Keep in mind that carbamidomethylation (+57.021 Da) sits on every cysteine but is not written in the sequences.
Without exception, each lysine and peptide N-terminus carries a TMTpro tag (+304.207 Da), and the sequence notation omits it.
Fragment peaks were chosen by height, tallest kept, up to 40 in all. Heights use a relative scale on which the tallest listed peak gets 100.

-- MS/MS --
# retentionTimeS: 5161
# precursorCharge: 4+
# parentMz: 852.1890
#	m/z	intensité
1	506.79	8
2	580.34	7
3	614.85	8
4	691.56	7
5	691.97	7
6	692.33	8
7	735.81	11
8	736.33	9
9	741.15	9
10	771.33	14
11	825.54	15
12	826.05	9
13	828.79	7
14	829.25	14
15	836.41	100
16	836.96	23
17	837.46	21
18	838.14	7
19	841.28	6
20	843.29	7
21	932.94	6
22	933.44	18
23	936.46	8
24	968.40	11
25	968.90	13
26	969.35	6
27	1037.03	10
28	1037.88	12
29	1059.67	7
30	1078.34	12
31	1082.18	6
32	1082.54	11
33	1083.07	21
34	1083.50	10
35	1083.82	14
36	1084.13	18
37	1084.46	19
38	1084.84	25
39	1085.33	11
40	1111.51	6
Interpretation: AFNAETFTFHADM[+15.9949]CTLSEKEK (secure, 99%)
Modified residues: oxidation on M13 | Formula: C132[13C]21H236N30[15N]6O46S2 | Monoisotopic mass: 3404.7202 Da | Intensity explained: 19% | Bonds covered: 7 of 20 | Measured neutral mass: 3404.727 Da | Residues the ladder does not order: A1-F9, M13-L16, S17-E18, E20-K21
Labelled peaks:
| m/z | ion |
|---|---|
| 506.79 | y(3)++ |
| 580.34 | y(2) |
| 614.85 | y(5)++ |
| 735.81 | b(10)++ |
| 771.33 | b(11)++ |
| 829.25 | b(12)++ |
| 933.44 | y(10)++ |
| 968.90 | y(11)++ |
| 1037.03 | y(12)++ |

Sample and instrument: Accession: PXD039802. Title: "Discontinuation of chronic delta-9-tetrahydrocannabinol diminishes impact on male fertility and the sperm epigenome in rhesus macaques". The sample analysed here came from Macaca mulatta. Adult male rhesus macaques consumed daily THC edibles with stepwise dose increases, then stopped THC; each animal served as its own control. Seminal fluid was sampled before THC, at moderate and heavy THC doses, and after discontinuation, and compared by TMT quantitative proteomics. Recorded for this sample: run type: fraction series; material: seminal fluid; mixed conditions: pre-THC, moderate THC, heavy THC and post-discontinuation samples plus pooled reference. The protease here was trypsin. Data were collected on Orbitrap Fusion. The fragment scans are low resolution (about ±0.5 m/z).